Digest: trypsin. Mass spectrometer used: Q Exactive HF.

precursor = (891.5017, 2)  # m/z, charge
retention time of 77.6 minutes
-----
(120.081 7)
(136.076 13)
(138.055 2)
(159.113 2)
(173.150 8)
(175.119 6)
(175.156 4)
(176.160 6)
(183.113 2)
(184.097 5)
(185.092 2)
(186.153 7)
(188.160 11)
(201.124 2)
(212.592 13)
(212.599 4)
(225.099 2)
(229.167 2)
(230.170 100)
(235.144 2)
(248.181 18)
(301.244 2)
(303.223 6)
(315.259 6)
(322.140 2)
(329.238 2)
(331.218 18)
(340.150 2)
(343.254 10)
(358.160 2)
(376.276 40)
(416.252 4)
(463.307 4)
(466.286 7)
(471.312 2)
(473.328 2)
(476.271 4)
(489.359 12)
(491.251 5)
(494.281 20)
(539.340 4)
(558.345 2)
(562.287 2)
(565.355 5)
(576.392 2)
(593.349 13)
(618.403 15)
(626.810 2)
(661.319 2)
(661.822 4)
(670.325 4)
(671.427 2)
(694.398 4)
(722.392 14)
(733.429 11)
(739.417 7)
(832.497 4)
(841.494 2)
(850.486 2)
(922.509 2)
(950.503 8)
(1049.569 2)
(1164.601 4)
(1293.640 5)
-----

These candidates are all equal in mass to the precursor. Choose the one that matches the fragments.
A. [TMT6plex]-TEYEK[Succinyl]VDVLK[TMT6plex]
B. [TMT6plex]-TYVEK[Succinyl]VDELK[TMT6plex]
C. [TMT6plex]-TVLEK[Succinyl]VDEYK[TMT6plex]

Which one? B, [TMT6plex]-TYVEK[Succinyl]VDELK[TMT6plex]. In terms of matched b and y ions, the counts are 4 for A, 13 for B and 3 for C.

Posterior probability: 0.90
Labelled peaks: 136.076: immonium Y | 230.170: intact tag | 303.223: a1 | 331.218: b1 | 340.150: internal EK[Succinyl]-H2O | 358.160: internal EK[Succinyl] | 376.276: y1 | 466.286: a2 | 476.271: b2-H2O | 489.359: y2 | 494.281: b2 | 565.355: a3 | 593.349: b3 | 618.403: y3 | 694.398: a4 | 722.392: b4 | 733.429: y4 | 832.497: y5 | 922.509: a5 | 950.503: b5 | 1049.569: b6 | 1164.601: b7 | 1293.640: b8